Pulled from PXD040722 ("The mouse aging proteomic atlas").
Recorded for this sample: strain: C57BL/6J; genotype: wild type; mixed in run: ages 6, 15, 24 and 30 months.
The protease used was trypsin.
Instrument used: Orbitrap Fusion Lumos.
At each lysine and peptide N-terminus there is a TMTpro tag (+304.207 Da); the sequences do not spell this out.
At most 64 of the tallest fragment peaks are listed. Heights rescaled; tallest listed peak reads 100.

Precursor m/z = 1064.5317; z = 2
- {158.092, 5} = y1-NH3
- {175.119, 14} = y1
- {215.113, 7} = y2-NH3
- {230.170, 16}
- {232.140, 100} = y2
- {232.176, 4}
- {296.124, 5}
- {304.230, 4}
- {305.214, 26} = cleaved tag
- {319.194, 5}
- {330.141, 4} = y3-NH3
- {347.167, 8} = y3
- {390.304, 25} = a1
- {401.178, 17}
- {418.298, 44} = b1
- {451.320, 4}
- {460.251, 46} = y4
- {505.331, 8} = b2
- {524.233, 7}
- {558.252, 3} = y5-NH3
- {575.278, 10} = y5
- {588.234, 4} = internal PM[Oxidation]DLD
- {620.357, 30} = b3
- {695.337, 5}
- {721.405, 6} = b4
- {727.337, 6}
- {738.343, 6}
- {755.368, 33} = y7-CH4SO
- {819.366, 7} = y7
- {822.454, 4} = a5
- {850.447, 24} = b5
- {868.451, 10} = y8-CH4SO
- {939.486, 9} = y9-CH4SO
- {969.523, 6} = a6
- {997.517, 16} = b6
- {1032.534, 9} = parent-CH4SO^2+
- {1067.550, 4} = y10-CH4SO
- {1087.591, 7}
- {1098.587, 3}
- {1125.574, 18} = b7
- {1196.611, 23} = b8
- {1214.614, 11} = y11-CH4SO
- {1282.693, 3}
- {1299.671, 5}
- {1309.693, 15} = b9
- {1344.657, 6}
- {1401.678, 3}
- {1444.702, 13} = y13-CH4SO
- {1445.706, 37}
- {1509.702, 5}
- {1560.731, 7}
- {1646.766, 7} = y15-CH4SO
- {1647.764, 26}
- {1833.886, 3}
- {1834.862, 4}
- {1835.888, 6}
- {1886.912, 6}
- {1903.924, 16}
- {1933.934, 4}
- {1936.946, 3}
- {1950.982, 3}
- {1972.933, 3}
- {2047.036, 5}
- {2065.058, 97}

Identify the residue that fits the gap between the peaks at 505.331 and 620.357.
Taking the difference yields 115.026, in agreement with aspartate (D), residue mass 115.027.

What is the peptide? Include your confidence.
  ISDTEFQALPM[Oxidation]DLDGR - 0.99

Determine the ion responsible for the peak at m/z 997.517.
The peak at m/z 997.517 is assigned to b6, which represents the first 6 residues (ISDTEF), charge 1+.

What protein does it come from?
Integrin alpha-7 (Itga7, Q61738), residues 702 to 717.

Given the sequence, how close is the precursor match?
The theoretical m/z is 1064.5312, which gives an error of +0.5 ppm.